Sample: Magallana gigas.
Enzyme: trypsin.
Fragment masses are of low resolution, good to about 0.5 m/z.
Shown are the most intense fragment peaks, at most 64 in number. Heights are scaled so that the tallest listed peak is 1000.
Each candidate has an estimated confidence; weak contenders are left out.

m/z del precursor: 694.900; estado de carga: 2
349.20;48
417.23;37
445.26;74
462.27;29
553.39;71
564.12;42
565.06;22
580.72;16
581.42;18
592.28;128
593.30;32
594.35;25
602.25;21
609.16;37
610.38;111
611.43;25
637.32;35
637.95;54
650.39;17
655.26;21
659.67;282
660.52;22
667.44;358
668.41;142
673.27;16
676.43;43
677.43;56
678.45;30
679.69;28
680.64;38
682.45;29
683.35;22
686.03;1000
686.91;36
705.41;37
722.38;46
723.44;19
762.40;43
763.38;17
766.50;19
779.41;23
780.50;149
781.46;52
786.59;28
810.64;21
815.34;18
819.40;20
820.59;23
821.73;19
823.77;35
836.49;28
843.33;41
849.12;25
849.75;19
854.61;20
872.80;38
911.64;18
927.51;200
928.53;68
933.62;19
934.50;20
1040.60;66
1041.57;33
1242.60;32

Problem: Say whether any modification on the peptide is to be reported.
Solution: No, nothing to report.

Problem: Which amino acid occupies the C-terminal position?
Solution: K = lysine.

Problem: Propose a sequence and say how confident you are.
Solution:
* QGYIFLGGPPLVK 0.99

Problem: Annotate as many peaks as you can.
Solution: {"b3": 349.20, "b4-NH3": 445.26, "b4": 462.27, "y5": 553.39, "b5-NH3": 592.28, "b5": 609.16, "y6": 610.38, "y6 M+1": 611.43, "y7": 667.44, "y7 M+1": 668.41, "prec-H2O++": 686.03, "b6-NH3": 705.41, "b6": 722.38, "b6 M+1": 723.44, "b7-NH3": 762.40, "b7": 779.41, "y8": 780.50, "y8 M+1": 781.46, "b8-NH3": 819.40, "b8": 836.49, "y9": 927.51, "y9 M+1": 928.53, "y10": 1040.60, "y10 M+1": 1041.57, "b12": 1242.60}

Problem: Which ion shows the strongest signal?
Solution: The signal at m/z 686.03 is annotated prec-H2O++: the whole peptide after loss of water.